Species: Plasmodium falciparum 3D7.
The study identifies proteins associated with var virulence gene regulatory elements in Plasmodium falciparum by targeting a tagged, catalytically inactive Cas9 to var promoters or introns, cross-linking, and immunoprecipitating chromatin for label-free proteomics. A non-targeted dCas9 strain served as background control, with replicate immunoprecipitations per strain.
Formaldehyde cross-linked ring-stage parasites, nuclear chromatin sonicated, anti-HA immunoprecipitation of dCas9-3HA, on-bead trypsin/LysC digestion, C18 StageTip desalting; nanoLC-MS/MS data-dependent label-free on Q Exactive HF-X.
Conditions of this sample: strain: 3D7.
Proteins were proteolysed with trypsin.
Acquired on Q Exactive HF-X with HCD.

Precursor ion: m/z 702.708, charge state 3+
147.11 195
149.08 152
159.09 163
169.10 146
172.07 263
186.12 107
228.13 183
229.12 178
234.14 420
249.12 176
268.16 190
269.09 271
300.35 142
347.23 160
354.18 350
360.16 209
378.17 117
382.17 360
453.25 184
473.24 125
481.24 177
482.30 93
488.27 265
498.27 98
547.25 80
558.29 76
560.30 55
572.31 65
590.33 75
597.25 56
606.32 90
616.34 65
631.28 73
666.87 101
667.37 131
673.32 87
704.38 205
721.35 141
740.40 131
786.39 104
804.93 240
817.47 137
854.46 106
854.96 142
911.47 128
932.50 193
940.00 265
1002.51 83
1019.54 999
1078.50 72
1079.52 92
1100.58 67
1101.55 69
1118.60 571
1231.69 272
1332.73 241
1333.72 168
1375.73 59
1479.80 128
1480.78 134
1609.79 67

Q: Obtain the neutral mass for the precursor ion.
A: With 1.00728 as the proton mass, (m/z − 1.00728) × 3 = 2105.102 Da.

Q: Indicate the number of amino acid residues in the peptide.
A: It has 20 residues.

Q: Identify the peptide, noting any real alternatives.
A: {"GGIGNVEFTLVSDINKDISK": "99%"}

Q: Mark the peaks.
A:
* 147.11 = y1
* 172.07 = int(GN)
* 228.13 = b3
* 229.12 = int(VE)
* 234.14 = y2
* 249.12 = int(FT)
* 347.23 = y3
* 360.16 = int(EFT-H2O)
* 378.17 = int(EFT)
* 382.17 = b5-NH3
* 481.24 = b6-NH3
* 498.27 = b6
* 616.34 = y11^2
* 666.87 = y12^2
* 667.37 = y12^2 13C
* 704.38 = y6
* 740.40 = y13^2
* 804.93 = y14^2
* 817.47 = y7
* 854.46 = y15^2
* 854.96 = y15^2 13C
* 911.47 = y16^2
* 932.50 = y8
* 940.00 = y17^2
* 1002.51 = y9-NH3
* 1019.54 = y9
* 1100.58 = y10-H2O
* 1118.60 = y10
* 1231.69 = y11
* 1332.73 = y12
* 1479.80 = y13